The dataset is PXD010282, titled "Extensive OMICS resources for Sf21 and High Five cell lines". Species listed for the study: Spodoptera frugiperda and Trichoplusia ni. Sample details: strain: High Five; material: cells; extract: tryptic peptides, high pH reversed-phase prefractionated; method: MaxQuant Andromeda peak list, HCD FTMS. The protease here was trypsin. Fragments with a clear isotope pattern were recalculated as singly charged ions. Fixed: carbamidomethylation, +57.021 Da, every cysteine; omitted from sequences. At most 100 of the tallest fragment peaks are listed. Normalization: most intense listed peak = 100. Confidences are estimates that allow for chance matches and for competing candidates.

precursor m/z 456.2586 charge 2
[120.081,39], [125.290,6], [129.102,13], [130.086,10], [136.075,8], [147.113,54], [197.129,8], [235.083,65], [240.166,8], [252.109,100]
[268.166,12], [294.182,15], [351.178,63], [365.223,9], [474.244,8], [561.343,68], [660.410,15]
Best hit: NHVPVAFK [0.99]
PTMs: none | Chemical formula: C43H66N12O10 | Calculated mass: 910.5025 Da | Mass error: +0.2 ppm | Intensity explained: 94% | Cleavages seen: 5 of 7 | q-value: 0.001 | Protein match: E3 ubiquitin-protein ligase (LOC113500132, A0A7E5W7Z3) | Measured neutral mass: 910.503 Da
Identified fragments:
| m/z | ion |
|---|---|
| 147.11 | y1 |
| 294.18 | y2 |
| 365.22 | y3 |
| 561.34 | y5 |
| 660.41 | y6 |
| 252.11 | b2 |
| 351.18 | b3 |
| 129.10 | y1-H2O |
| 130.09 | y1-NH3 |
| 235.08 | b2-NH3 |
| 197.13 | VP internal |
| 268.17 | PVA internal |
| 120.08 | F immonium |